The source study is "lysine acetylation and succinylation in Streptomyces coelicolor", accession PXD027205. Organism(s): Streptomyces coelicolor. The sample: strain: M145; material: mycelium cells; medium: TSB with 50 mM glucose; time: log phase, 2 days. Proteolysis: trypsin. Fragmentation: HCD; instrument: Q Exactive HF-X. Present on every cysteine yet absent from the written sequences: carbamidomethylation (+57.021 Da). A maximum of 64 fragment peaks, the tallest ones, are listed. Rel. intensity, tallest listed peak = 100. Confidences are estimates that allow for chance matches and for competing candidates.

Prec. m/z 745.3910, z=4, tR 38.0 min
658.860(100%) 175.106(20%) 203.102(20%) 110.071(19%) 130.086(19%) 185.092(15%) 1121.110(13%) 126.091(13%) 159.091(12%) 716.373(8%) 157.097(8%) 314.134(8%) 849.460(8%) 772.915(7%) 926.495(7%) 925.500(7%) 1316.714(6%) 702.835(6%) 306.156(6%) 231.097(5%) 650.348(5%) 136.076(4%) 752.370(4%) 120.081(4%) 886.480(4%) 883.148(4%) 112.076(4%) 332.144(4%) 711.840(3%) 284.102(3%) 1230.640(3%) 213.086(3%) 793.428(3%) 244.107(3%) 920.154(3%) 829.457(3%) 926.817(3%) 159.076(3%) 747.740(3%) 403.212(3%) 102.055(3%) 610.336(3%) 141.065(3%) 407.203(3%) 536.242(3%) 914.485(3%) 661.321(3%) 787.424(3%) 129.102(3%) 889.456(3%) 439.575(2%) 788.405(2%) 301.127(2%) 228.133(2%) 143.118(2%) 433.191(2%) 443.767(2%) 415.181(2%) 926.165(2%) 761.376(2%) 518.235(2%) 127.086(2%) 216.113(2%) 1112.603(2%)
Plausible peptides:
1. TTETPAHPTTK(ac)NLLDPGFELTLRPMR (0.99)
Mods: acetylation on K11; Intensity explained: 71%; Bond coverage: 14 of 25; Protein's organism: Streptomyces coelicolor; Observed mass: 2977.535 Da
Explained peaks: 306.156 y2 +MR, 403.212 y3 +P, 443.767 y7^2+, 610.336 y10^2+ +GFE, 1316.714 y11 +P, 658.860 y11^2+, 439.575 y11^3+, 716.373 y12^2+ +D, 772.915 y13^2+ +L, 829.457 y14^2+ +L, 886.480 y15^2+ +N, 1121.110 y19^2+, 747.740 y19^3+, 793.428 y20^3+ +H, 849.460 y22^3+ +PA, 883.148 y23^3+ +T, 203.102 b2 +TT, 332.144 b3 +E, 433.191 b4 +T, 661.321 b12^2+, 650.348 y11-17^2+, 1112.603 y19-17^2+, 185.092 b2-18, 314.134 b3-18, 415.181 b4-18, 175.106 a2, 213.086 internal DP, 228.133 internal NL, 231.097 internal TE, 407.203 internal TPAH, 102.055 imm(E), 110.071 imm(H), 120.081 imm(F), 126.091 imm(K(ac)-17), 143.118 imm(K(ac))